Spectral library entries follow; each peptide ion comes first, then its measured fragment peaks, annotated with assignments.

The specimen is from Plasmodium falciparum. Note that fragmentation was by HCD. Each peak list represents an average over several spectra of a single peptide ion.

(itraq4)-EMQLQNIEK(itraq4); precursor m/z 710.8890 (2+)
110.071	17	?
129.102	7	?
136.076	17	?
139.050	6	?
141.102	5	?
145.108	22	cleaved tag
157.060	4	?
158.092	6	?
163.119	11	?
175.118	10	?
181.060	9	?
185.092	6	?
187.071	4	?
195.076	6	?
208.071	4	?
210.087	5	?
213.086	5	?
221.103	5	?
226.082	5	?
228.182	6	?
246.156	6	a1
246.193	7	?
274.151	10	b1
274.189	7	y1-NH3
291.215	100	y1
345.188	5	?
348.235	5	?
358.220	8	?
359.204	6	?
359.240	9	?
362.254	7	?
372.235	4	?
378.246	6	?
388.268	8	?
402.247	17	y2-H2O
404.298	31	?
405.193	9	b2
416.262	5	?
420.256	17	y2
422.219	6	?
423.627	5	?
438.283	16	?
444.261	5	?
463.717	5	?
471.306	11	?
474.269	7	?
505.257	7	a3
506.741	5	?
520.738	11	?
531.283	5	?
533.252	40	b3
533.344	13	y3
538.796	5	?
543.278	5	?
548.224	6	?
554.308	5	?
563.412	8	?
568.812	4	?
569.321	5	?
571.334	13	?
574.406	7	?
599.360	6	?
600.348	19	?
618.344	9	a4
625.340	5	?
635.295	5	?
642.370	6	?
646.336	12	b4
647.328	6	b4 13C
647.386	18	y4
660.328	6	?
662.274	5	?
664.451	19	?
666.395	7	?
673.881	12	?
677.399	5	?
677.682	8	?
680.355	11	?
689.359	44	?
696.417	10	?
701.870	5	?
702.377	13	precursor-NH3^2+
703.443	6	?
722.391	7	?
729.391	7	?
739.424	15	?
757.440	4	y5-H2O
758.419	7	y5-NH3
774.394	8	b5
775.444	10	y5
788.424	7	?
789.373	9	?
798.414	5	?
814.486	5	?
816.418	5	?
843.423	5	?
888.432	6	b6
888.528	10	y6
942.472	5	?
960.478	6	?
Posterior probability: 0.99

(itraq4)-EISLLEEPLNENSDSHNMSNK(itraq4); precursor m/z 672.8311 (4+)
110.072	43	Imm-H
129.103	13	?
130.050	6	?
145.109	25	cleaved tag
175.120	13	?
181.098	5	?
183.113	6	IS-H2O internal
183.150	45	PL-CO internal
199.072	8	?
201.124	11	IS internal
202.083	8	NS internal
211.145	19	PL internal
212.104	5	?
213.088	6	?
216.099	13	NE-CO internal
217.083	5	?
225.099	11	SH internal
226.083	11	NE-H2O internal
227.104	5	EP internal
228.135	11	LN internal
228.183	12	?
231.099	6	EE-CO internal
241.083	15	EE-H2O internal
243.135	12	LE internal
244.094	18	NE internal
246.158	9	a1
259.094	20	EE internal
274.153	30	b1
291.216	69	y1
325.188	17	PLN internal
357.179	5	LNE internal
359.243	6	a2
387.237	32	b2
388.269	11	?
404.300	9	?
405.260	34	y2
437.722	11	y6^2+
454.230	13	EPLN internal
456.260	54	b3-H2O
474.270	59	b3
481.238	15	y7^2+
492.292	49	y3
538.752	6	y8^2+
541.201	3	?
541.350	6	?
559.360	22	a4
569.344	100	b4-H2O
577.603	14	y14^3+
582.267	13	y9^2+
587.355	86	b4
623.334	34	y4
630.777	9	y10-NH3^2+
639.289	18	y10^2+
686.293	5	?
694.805	9	y11-H2O^2+
695.303	11	y11-NH3^2+
700.440	56	b5
703.811	8	y11^2+
708.803	4	?
709.303	4	?
720.352	8	y5-NH3
737.377	43	y5
743.315	5	?
743.812	7	?
752.321	13	y12-NH3^2+
760.833	23	y12^2+
808.864	5	y13-NH3^2+
817.373	11	y13^2+
829.483	43	b6
857.391	9	?
865.902	15	y14^2+
874.438	14	y6
958.525	25	b7
961.467	13	y7
1076.497	6	y8
1163.529	7	y9
Posterior probability: 0.99

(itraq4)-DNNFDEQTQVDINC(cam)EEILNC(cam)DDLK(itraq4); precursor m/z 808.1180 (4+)
110.072	21	?
127.087	13	?
129.066	7	?
129.103	8	?
130.050	4	?
132.077	10	?
133.044	10	Imm-C(cam)
136.076	22	?
145.109	17	cleaved tag
145.114	4	?
157.098	3	?
158.057	5	?
159.092	4	?
167.082	5	?
172.072	4	?
175.120	7	?
181.061	3	?
183.113	10	?
184.072	8	?
185.056	6	?
185.093	4	?
195.077	7	?
197.129	5	?
199.072	7	?
199.181	4	?
200.140	8	QV-CO internal
201.124	15	DI-CO internal
202.083	3	?
211.108	5	?
212.067	5	?
212.104	11	QT-H2O internal
213.088	7	?
214.119	3	?
215.140	6	EI-CO internal
216.098	4	?
217.083	6	DE-CO internal
226.083	6	?
226.119	4	?
228.135	14	QV internal
228.183	11	?
229.094	6	NN internal
229.119	10	DI internal
230.078	7	?
230.114	13	QT internal
231.098	3	EE-CO internal
240.098	7	EQ-H2O internal
241.083	8	EE-H2O internal
243.135	5	EI internal
244.093	7	?
245.078	12	DE internal
246.194	4	?
258.055	4	?
258.109	4	EQ internal
259.093	7	EE internal
260.137	6	b1
262.087	3	C(cam)E-CO internal
275.082	18	NC(cam) internal
276.066	4	C(cam)D internal
289.211	3	?
290.081	9	C(cam)E internal
291.216	100	y1
296.089	4	?
301.200	6	?
313.115	4	?
323.136	5	?
325.152	5	?
341.146	4	?
343.163	9	QVD internal
374.181	8	b2
375.664	3	?
390.284	5	?
391.093	5	C(cam)DD internal
402.249	5	?
404.125	8	NC(cam)E internal
404.300	65	y2
405.259	5	?
419.125	12	C(cam)EE internal
420.259	5	?
440.185	4	?
460.228	5	a3
488.224	32	b3
519.328	20	y3
533.169	8	NC(cam)EE internal
545.734	9	?
554.248	5	?
554.742	6	?
607.299	10	a4
634.355	11	y4
635.294	22	b4
716.812	4	?
733.294	6	b5-NH3
750.321	44	b5
794.386	13	y5
879.363	20	b6
891.403	6	y6-NH3
896.387	3	?
908.430	17	y6
1007.422	11	b7
1021.515	10	y7
1090.458	4	b8-H2O
Posterior probability: 0.99

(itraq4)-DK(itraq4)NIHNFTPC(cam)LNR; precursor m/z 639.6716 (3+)
110.071	9	Imm-H
136.075	2	?
145.109	8	cleaved tag
175.119	4	y1
188.151	3	?
252.109	3	HN internal
258.091	3	PC(cam) internal
260.136	11	b1
291.215	8	?
309.694	5	?
323.691	13	b3^2+
348.236	6	?
365.229	3	?
366.236	27	?
378.247	4	?
380.234	8	b4^2+
387.246	6	K(itraq4)N internal
401.258	2	?
402.245	5	y3
421.256	3	?
426.253	4	?
434.265	3	?
434.766	59	?
448.763	20	b5^2+
457.279	3	?
472.288	9	?
472.335	4	?
474.791	4	?
483.273	4	?
491.787	10	?
496.778	3	b6-H2O^2+
497.273	5	b6-NH3^2+
500.332	4	K(itraq4)NI internal
505.283	5	?
505.784	86	b6^2+
520.326	8	?
525.312	3	?
532.334	4	b2
553.296	4	y12^3+
553.629	6	y12^3+ 13C
556.809	3	?
562.276	9	y4
565.321	18	?
568.321	3	?
568.831	17	?
569.655	5	?
574.990	8	?
575.324	100	?
579.318	25	b7^2+
579.776	7	y9^2+
587.364	3	?
588.311	10	?
607.329	6	?
607.833	7	?
609.392	4	?
612.324	8	?
615.358	3	?
615.847	4	?
618.374	9	?
618.858	9	?
620.837	27	b8-H2O^2+
624.994	4	?
626.843	4	?
627.991	5	?
629.842	6	b8^2+
631.362	5	?
633.666	13	precursor-H2O^3+
633.997	31	precursor-NH3^3+
642.302	9	y5-NH3
645.377	3	?
646.376	40	b3
655.357	3	?
659.329	94	y5
690.373	2	?
690.875	3	?
716.351	6	?
724.421	3	?
731.465	17	a4
733.889	8	?
751.434	3	?
759.460	37	b4
760.376	24	y6
790.430	8	?
801.505	4	?
829.440	3	y12^2+
886.947	4	?
896.525	4	b5
907.445	23	y7
1004.466	3	y8-NH3
1021.486	18	y8
Posterior probability: 0.99

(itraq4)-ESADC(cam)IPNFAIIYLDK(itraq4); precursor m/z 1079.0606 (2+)
110.071	20	?
127.087	6	?
129.102	13	?
133.043	3	Imm-C(cam)
136.076	32	Imm-Y
145.108	31	cleaved tag
155.081	4	?
159.092	8	?
169.134	4	?
171.076	2	?
172.072	3	?
175.119	12	?
183.113	3	?
183.149	8	IP-CO internal
184.072	3	?
184.108	3	PN-CO internal
197.128	7	?
199.071	2	?
199.108	3	?
200.139	6	?
201.123	7	LD-CO internal
202.082	3	?
211.144	7	IP internal
212.103	22	PN internal
214.119	2	?
215.139	5	?
216.098	3	?
226.082	3	?
226.118	5	?
227.103	6	?
228.134	9	?
229.118	3	LD internal
230.077	3	?
230.198	2	?
242.150	3	?
243.109	5	?
244.093	4	?
246.157	11	a1
246.193	4	?
258.193	3	?
262.118	4	NF internal
270.108	2	?
274.152	17	b1
277.154	3	IY internal
283.141	4	?
285.156	4	?
291.215	100	y1
325.188	9	IPN internal
333.156	3	NFA internal
355.162	3	?
357.177	3	?
359.172	18	PNF internal
361.151	2	?
361.184	9	b2
378.248	3	?
382.209	4	?
400.184	3	?
402.247	8	?
404.227	5	a3
404.299	5	?
406.241	16	y2
420.257	12	?
430.209	28	PNFA internal
432.222	15	b3
438.280	4	?
449.247	5	?
515.297	5	?
519.327	20	y3
529.238	3	b4-H2O
543.294	19	PNFAI internal
547.249	72	b4
616.271	44	?
656.377	10	PNFAII internal
679.285	24	a5
682.391	32	y4
701.357	3	?
707.280	56	b5
729.354	23	?
792.368	9	a6
795.475	18	y5
820.364	30	b6
908.557	8	y6
979.596	5	y7
1126.663	2	y8
1337.762	18	y10
Posterior probability: 0.99

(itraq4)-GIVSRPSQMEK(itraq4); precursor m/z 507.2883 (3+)
136.076	17	?
145.109	20	cleaved tag
157.097	4	?
174.135	5	a1
175.119	10	?
202.130	10	b1
226.119	3	?
228.183	5	?
287.220	7	a2
291.215	59	y1
301.200	6	?
315.215	14	b2
329.212	9	b5^2+
348.238	9	?
362.252	5	?
378.247	4	?
386.289	4	a3
388.268	7	?
390.285	5	?
392.263	5	?
402.247	13	y2-H2O
404.299	6	?
414.284	12	b3
414.739	3	?
420.258	12	y2
432.224	5	y6^2+
454.279	2	?
459.266	4	?
471.287	3	?
477.280	4	?
483.303	4	b4-H2O
497.619	2	?
501.282	8	precursor-H2O^3+
501.319	3	b4
501.763	2	y7-NH3^2+
513.314	4	?
518.343	3	?
551.299	12	y3
553.791	11	y8^2+
565.311	2	?
574.333	2	?
601.329	2	?
603.325	17	y9^2+
615.325	7	b10^2+
624.332	10	?
628.344	2	?
630.356	4	?
640.392	11	b5-NH3
659.868	13	y10^2+
660.370	14	y10^2+ 13C
662.329	5	y4-NH3
679.367	7	?
687.381	8	?
687.878	11	?
688.378	100	?
766.388	4	y5
863.443	13	y6
1231.644	8	?
Posterior probability: 0.99